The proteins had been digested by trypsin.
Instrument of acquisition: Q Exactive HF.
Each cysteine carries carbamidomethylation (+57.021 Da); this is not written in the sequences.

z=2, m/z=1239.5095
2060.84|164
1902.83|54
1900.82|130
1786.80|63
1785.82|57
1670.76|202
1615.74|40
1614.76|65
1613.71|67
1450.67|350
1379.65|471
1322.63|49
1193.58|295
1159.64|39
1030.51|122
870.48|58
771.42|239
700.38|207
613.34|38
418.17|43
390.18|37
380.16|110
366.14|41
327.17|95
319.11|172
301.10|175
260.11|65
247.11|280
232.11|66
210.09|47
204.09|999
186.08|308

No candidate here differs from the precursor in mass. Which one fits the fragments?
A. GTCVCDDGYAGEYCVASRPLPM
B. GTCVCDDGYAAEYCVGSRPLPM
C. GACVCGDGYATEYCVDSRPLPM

A fits best.

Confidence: 99%
Peak assignments:
247.11	y2
613.34	y5
700.38	y6
771.42	y7
870.48	y8
1030.51	y9
1193.58	y10
1322.63	y11
1379.65	y12
1450.67	y13
1670.76	y15
1900.82	y17
2060.84	y18
319.11	b3
418.17	b4
301.10	b3-H2O
390.18	a4
232.11	internal-CV-CO
260.11	internal-CV